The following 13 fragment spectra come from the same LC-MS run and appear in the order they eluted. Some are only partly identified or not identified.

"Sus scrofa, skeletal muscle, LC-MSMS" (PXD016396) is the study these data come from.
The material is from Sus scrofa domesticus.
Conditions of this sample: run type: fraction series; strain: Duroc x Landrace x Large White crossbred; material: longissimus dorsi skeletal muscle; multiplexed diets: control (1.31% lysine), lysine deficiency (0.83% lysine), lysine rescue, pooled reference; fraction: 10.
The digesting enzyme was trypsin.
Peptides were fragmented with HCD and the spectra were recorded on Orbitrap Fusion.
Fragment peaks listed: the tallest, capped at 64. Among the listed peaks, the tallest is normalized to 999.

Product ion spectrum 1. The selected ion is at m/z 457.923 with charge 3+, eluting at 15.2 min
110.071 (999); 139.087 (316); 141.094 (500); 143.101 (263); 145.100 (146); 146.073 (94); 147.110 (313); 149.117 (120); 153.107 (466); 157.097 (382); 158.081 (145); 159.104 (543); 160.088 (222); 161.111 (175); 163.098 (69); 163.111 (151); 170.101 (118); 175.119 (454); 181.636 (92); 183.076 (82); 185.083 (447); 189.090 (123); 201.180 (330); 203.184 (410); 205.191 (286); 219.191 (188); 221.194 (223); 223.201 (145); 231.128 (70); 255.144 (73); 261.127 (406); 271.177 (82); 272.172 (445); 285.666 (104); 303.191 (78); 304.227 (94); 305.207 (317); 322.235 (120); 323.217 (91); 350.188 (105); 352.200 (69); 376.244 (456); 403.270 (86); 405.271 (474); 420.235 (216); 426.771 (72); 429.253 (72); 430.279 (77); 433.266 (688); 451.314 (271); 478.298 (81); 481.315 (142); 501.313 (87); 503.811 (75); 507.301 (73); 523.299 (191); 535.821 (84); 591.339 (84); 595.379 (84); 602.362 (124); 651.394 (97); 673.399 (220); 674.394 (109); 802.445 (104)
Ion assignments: [(175.119, "y1"), (430.279, "y4"), (501.313, "y5"), (602.362, "y6"), (673.399, "y7"), (802.445, "y8"), (433.266, "b1"), (285.666, "b2++"), (350.188, "b3++"), (271.177, "y2-NH3"), (405.271, "a1"), (110.071, "immonium H")]
ID: (itraq8)-QHEATAAALR [0.99]
Molecular formula: C51[13C]7H98N19[15N]O18
Monoisotopic mass: 1370.7573 Da
Observed mass: 1370.747 Da
Specificity: one end was not made by the enzyme

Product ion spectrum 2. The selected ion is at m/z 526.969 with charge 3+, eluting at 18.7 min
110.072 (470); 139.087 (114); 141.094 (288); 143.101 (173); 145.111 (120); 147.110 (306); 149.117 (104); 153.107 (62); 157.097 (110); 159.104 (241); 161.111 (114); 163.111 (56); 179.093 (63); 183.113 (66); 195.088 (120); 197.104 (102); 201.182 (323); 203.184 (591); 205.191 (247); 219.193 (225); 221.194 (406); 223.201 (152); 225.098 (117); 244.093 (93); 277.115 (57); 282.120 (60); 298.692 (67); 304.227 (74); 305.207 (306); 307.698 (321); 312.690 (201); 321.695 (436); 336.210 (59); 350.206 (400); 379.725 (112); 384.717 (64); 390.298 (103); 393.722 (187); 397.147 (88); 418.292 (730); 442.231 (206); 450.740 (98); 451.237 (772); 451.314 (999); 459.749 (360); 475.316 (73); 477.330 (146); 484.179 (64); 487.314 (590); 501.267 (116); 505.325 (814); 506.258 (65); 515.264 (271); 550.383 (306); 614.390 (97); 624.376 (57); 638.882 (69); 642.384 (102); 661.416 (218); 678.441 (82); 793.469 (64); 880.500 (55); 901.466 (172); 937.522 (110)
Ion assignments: [(451.314, "y1"), (550.383, "y2"), (678.441, "y3"), (793.469, "y4"), (880.500, "y5"), (937.522, "y6"), (418.292, "b1"), (505.325, "b2"), (642.384, "b3"), (321.695, "b3++"), (350.206, "b4++"), (393.722, "b5++"), (901.466, "b6"), (451.237, "b6++"), (515.264, "b7++"), (661.416, "y3-NH3"), (487.314, "b2-H2O"), (624.376, "b3-H2O"), (312.690, "b3-H2O++"), (384.717, "b5-H2O++"), (442.231, "b6-H2O++"), (506.258, "b7-H2O++"), (390.298, "a1"), (477.330, "a2"), (614.390, "a3"), (195.088, "int HG"), (197.104, "int SH-CO"), (225.098, "int SH"), (244.093, "int DQ"), (282.120, "int SHG"), (397.147, "int HGSD"), (110.072, "immonium H")]
ID: (itraq8)-LSHGSDQVK(itraq8) [0.99]
Molecular formula: C54[13C]14H115N19[15N]2O21
Monoisotopic mass: 1577.8987 Da
Observed mass: 1577.885 Da
Specificity: one end was not made by the enzyme

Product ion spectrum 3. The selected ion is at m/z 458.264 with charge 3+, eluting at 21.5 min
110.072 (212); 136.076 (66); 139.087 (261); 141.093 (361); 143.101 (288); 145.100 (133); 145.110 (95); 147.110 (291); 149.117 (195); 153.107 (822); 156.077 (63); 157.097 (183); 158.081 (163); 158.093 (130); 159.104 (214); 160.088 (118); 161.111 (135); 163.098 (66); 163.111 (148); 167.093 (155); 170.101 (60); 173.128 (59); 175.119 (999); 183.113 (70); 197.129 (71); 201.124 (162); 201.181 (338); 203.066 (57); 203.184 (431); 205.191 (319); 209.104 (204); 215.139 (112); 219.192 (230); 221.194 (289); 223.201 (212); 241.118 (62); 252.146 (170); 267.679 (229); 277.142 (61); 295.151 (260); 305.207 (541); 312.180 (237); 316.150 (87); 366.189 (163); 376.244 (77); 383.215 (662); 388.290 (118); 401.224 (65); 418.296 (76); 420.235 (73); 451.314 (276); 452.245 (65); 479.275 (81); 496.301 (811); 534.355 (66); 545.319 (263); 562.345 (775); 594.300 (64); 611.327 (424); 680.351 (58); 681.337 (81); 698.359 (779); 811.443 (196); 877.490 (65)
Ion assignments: [(175.119, "y1"), (312.180, "y2"), (383.215, "y3"), (496.301, "y4"), (611.327, "y5"), (698.359, "y6"), (811.443, "y7"), (562.345, "b2"), (877.490, "b5"), (158.093, "y1-NH3"), (295.151, "y2-NH3"), (366.189, "y3-NH3"), (479.275, "y4-NH3"), (594.300, "y5-NH3"), (680.351, "y6-H2O"), (681.337, "y6-NH3"), (545.319, "b2-NH3"), (534.355, "a2"), (173.128, "int LS-CO"), (183.113, "int LS-H2O"), (201.124, "int LS"), (203.066, "int SD"), (209.104, "int AH"), (316.150, "int LSD"), (110.072, "immonium H")]
ID: (itraq8)-KELSDIAHR [0.55] / K(itraq8)ELSDIAHR [0.45]
The doubt is over which residue is modified.
Observed mass: 1371.770 Da

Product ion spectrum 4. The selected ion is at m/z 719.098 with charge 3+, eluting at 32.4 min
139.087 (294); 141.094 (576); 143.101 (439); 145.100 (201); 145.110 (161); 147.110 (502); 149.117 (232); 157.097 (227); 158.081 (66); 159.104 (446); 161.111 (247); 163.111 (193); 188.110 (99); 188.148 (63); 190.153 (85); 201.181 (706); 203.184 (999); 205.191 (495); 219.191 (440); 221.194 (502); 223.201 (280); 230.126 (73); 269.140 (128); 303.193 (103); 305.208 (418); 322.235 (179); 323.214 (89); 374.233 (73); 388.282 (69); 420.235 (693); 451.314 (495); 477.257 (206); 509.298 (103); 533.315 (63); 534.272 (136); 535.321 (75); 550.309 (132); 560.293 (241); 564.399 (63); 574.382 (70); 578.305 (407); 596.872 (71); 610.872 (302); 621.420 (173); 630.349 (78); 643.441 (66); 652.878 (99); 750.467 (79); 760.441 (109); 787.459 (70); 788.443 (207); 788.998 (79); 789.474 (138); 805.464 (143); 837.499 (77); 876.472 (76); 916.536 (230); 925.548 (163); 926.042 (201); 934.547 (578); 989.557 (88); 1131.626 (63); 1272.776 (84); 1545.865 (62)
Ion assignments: [(451.314, "y1"), (564.399, "y2"), (621.420, "y3"), (750.467, "y4"), (837.499, "y5"), (934.547, "y6"), (788.998, "y9++"), (420.235, "b1"), (477.257, "b2"), (578.305, "b3"), (788.443, "b5"), (610.872, "b6++"), (916.536, "y6-H2O"), (560.293, "b3-H2O"), (550.309, "a3"), (760.441, "a5"), (643.441, "int PLK(itraq8)")]
ID: (itraq8)-DGTPLK(itraq8)PSEGIK(itraq8) isolated at M+1 [0.99]
Molecular formula: C75[13C]21H164N23[15N]3O28
Monoisotopic mass: 2153.2824 Da
Observed mass: 2154.272 Da (M+1 peak)

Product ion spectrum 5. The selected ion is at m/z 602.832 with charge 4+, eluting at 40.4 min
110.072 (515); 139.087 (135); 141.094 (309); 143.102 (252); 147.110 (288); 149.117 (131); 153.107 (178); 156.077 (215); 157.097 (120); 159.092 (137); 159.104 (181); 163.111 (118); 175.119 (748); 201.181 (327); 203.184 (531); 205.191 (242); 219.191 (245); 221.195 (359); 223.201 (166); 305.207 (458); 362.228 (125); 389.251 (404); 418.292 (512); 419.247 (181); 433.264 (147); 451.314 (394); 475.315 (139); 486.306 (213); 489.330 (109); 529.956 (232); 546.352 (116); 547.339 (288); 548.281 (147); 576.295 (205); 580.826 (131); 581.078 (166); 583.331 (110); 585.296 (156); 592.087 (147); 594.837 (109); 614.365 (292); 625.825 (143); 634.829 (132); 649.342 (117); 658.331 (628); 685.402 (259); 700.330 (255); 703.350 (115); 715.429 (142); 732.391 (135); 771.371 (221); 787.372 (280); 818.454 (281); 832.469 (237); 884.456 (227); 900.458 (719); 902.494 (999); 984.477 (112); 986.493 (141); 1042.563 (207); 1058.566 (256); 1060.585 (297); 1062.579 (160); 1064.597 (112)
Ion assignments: nothing assigned
ID: unassigned
Observed mass: 2407.299 Da

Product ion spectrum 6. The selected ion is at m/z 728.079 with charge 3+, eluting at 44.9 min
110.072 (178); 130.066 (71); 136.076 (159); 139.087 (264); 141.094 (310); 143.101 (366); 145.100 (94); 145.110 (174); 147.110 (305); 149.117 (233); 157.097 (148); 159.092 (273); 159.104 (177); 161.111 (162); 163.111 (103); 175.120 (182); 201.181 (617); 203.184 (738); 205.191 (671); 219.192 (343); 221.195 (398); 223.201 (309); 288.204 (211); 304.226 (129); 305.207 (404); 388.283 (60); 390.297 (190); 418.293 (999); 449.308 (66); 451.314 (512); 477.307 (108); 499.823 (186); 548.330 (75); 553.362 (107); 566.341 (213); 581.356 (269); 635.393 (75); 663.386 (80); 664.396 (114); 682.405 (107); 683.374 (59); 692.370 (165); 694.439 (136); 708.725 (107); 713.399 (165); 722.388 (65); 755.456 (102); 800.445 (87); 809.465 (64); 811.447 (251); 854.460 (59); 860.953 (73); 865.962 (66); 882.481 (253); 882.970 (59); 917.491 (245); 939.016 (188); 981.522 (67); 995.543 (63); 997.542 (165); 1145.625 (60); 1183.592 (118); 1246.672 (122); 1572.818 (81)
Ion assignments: [(451.314, "y1"), (566.341, "y2"), (499.823, "y3++"), (418.293, "b1"), (581.356, "b2"), (682.405, "b3"), (811.447, "b4"), (882.481, "b5"), (1183.592, "b7"), (865.962, "b9++"), (548.330, "y2-H2O"), (664.396, "b3-H2O"), (390.297, "a1"), (553.362, "a2"), (136.076, "immonium Y"), (159.092, "immonium W")]
ID: (itraq8)-LYTEAWDK(itraq8)DK(itraq8) isolated at M+1 [0.99]
Molecular formula: C79[13C]21H157N22[15N]3O28
Monoisotopic mass: 2180.2245 Da
Observed mass: 2181.215 Da (M+1 peak)

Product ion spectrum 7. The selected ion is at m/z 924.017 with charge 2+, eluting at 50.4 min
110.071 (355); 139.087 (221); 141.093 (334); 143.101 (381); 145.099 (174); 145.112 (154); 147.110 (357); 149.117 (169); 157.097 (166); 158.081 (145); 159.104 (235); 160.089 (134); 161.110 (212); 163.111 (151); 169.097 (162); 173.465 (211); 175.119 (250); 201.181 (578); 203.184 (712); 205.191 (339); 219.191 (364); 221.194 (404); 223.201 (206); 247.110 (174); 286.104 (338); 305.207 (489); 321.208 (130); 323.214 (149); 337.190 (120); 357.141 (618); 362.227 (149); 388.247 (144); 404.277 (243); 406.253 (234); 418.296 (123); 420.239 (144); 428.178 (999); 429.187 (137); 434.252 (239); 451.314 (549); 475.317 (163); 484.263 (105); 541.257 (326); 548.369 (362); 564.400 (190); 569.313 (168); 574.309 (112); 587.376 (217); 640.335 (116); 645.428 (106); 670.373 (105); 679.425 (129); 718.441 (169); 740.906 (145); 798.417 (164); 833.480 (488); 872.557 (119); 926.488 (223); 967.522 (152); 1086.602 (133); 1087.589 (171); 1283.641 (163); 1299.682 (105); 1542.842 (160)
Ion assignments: [(451.314, "y1"), (564.400, "y2"), (679.425, "y3"), (406.253, "b1"), (569.313, "b2"), (670.373, "b3"), (798.417, "b4"), (926.488, "b5"), (1283.641, "b8")]
ID: (itraq8)-TYTQQLEDLK(itraq8) [0.90]
Molecular formula: C68[13C]14H135N19[15N]2O26
Monoisotopic mass: 1846.0298 Da
Observed mass: 1846.019 Da
Specificity: one end was not made by the enzyme

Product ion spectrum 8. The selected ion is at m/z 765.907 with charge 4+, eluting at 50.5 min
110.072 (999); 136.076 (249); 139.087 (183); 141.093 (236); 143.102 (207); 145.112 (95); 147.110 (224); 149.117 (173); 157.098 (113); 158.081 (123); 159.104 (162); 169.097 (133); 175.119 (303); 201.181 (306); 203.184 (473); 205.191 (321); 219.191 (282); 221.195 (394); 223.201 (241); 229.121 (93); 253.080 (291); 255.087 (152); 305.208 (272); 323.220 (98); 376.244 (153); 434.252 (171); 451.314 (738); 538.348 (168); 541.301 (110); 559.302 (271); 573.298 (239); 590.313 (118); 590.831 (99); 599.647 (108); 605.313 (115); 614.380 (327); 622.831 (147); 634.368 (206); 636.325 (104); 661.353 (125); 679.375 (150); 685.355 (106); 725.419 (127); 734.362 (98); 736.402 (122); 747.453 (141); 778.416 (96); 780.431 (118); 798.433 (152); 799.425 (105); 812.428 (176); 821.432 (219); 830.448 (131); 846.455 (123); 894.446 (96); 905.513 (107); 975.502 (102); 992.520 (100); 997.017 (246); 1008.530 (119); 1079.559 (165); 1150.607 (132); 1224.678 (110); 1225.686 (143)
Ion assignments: [(451.314, "y1"), (614.380, "y2"), (905.513, "y4"), (992.520, "y5"), (1079.559, "y6"), (1150.607, "y7"), (434.252, "b1"), (634.368, "b3"), (747.453, "b4"), (1008.530, "b6"), (573.298, "b7++"), (622.831, "b8++"), (679.375, "b9++"), (736.402, "b10++"), (830.448, "b12++"), (599.647, "b13+++"), (725.419, "y3-NH3"), (975.502, "y5-NH3"), (778.416, "b11-NH3++"), (821.432, "b12-H2O++"), (110.072, "immonium H"), (136.076, "immonium Y")]
ID: (itraq8)-ESLIM(ox)NHVLNTSHLASSYQYK(itraq8) isolated at M+1 [0.98]
Molecular formula: C121[13C]14H215N35[15N]2O41S
Monoisotopic mass: 3058.6007 Da
Observed mass: 3059.599 Da (M+1 peak)

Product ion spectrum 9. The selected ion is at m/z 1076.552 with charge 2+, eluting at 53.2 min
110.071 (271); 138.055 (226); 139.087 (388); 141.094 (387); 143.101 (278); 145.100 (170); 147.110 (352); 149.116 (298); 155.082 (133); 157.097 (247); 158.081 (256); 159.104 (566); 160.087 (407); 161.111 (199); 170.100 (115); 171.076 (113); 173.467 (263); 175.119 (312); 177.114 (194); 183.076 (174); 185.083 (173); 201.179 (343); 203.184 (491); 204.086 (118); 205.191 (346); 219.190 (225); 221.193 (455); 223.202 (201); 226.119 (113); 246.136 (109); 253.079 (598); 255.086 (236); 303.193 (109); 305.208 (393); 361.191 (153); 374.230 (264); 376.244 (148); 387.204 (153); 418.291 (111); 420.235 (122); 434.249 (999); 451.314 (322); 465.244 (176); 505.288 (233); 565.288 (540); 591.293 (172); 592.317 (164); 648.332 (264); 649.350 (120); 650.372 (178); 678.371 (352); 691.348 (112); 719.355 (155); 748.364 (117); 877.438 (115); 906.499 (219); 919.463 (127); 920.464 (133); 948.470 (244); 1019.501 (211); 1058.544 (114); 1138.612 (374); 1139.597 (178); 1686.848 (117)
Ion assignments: [(175.119, "y1"), (648.332, "y6"), (1686.848, "y16"), (465.244, "b1"), (110.071, "immonium H")]
ID: (itraq8)-C(cam)HGLSVEGFVLPSSTTR isolated at M+1 [0.35] / (itraq8)-ASEWAAVC(cam)SEAQRRAR [0.05] / something else [0.60]
More than one sequence is compatible with the scan.
Observed mass: 2151.089 Da (M+1 peak)

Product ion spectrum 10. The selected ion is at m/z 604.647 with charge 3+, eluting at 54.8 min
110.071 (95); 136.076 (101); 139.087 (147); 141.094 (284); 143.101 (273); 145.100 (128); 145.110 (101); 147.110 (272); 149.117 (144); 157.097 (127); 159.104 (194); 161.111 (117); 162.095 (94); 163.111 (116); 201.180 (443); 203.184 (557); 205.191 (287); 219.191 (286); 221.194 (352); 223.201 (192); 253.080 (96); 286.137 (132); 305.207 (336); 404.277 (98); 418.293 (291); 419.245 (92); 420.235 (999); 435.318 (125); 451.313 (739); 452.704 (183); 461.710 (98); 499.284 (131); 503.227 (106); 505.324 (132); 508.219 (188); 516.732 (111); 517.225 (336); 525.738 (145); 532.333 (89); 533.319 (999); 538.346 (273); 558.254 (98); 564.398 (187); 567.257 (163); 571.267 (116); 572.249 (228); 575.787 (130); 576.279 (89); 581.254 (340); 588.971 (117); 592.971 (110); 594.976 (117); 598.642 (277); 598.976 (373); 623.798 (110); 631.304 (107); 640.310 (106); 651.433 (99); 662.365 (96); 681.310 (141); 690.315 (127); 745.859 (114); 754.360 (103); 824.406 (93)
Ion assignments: nothing assigned
ID: no peptide assigned
Observed mass: 1810.919 Da

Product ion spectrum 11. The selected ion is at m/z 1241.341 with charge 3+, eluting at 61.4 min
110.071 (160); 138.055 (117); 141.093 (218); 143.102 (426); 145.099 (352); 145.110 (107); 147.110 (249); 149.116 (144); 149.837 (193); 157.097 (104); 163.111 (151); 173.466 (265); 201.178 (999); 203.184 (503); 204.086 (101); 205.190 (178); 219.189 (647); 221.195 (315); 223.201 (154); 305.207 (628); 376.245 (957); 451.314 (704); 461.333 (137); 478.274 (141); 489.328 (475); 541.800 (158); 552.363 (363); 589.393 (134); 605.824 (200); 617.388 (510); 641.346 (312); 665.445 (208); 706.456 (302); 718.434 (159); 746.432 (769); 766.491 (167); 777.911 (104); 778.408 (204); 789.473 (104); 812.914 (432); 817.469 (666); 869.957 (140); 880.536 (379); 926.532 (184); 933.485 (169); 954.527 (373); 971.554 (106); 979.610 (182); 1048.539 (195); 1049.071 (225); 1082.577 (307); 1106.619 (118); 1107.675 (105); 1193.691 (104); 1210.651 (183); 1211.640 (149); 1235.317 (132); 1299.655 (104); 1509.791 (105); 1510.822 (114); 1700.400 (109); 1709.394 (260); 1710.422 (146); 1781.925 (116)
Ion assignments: [(451.314, "y1"), (552.363, "y2"), (665.445, "y3"), (766.491, "y4"), (880.536, "y5"), (979.610, "y6"), (706.456, "y7++"), (1106.619, "y14++"), (376.245, "b1"), (489.328, "b2"), (617.388, "b3"), (746.432, "b4"), (817.469, "b5"), (954.527, "b6"), (1082.577, "b7"), (541.800, "b7++"), (1210.651, "b8"), (605.824, "b8++"), (641.346, "b9++"), (1509.791, "b11"), (812.914, "b12++"), (933.485, "b14++"), (461.333, "a2"), (589.393, "a3"), (718.434, "a4"), (789.473, "a5"), (926.532, "a6"), (1235.317, "precursor-NH3+++"), (110.071, "immonium H")]
ID: (itraq8)-ALQEAHQQALDDLQAEEDK(itraq8)VNTLTK(itraq8) isolated at M+1 [0.99]
Molecular formula: C139[13C]21H266N43[15N]3O54
Monoisotopic mass: 3720.0098 Da
Observed mass: 3721.001 Da (M+1 peak)

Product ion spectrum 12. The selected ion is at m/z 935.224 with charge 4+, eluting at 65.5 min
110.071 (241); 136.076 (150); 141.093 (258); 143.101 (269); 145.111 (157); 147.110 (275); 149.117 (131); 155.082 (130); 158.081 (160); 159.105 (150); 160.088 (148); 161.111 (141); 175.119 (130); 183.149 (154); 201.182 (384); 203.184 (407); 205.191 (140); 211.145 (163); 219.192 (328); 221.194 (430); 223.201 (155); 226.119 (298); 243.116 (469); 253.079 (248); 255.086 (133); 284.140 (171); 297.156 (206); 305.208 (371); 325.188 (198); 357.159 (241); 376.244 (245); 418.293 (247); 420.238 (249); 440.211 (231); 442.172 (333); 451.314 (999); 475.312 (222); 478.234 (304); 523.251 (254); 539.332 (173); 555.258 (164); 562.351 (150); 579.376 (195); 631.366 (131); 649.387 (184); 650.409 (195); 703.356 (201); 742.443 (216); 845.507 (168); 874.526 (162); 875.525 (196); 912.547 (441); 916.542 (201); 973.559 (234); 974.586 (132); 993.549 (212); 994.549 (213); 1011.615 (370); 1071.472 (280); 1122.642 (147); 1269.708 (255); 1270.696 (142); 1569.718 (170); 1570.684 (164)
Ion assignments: [(175.119, "y1"), (478.234, "y4"), (1071.472, "y9"), (1569.718, "y13"), (376.244, "b1"), (475.312, "b2"), (562.351, "b3"), (649.387, "b4"), (845.507, "b6"), (916.542, "b7"), (973.559, "b8"), (1269.708, "b11"), (631.366, "b4-H2O"), (136.076, "immonium Y")]
ID: (itraq8)-AVSSPVAGPAQPPPWPQPVPWSQPAFYDSSER isolated at M+1 [0.80] / (itraq8)-AVSSPVAGPAQPPPWPQPVPWSQ(deam)PAFYDSSER [0.05] / something else [0.15]
A deamidated peptide is hard to tell from a heavier isotope of the unmodified one.
Observed mass: 3736.867 Da (M+1 peak)

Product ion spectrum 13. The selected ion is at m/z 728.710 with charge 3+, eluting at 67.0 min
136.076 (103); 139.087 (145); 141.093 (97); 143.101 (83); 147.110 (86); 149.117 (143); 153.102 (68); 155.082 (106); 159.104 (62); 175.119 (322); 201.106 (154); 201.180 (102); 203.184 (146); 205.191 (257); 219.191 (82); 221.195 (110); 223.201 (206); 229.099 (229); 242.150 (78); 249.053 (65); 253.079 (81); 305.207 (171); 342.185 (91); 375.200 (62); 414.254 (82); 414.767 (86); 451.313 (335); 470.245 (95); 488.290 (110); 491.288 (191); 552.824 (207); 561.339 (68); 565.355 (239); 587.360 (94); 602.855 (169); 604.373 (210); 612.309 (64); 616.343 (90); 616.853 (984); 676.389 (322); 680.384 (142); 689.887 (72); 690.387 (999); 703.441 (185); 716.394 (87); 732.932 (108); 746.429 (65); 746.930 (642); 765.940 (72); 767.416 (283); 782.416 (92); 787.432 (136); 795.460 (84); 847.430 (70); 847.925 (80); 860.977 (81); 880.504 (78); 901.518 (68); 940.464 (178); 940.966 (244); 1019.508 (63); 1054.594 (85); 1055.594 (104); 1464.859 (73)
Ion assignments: nothing assigned
ID: no reliable match
Observed mass: 2183.108 Da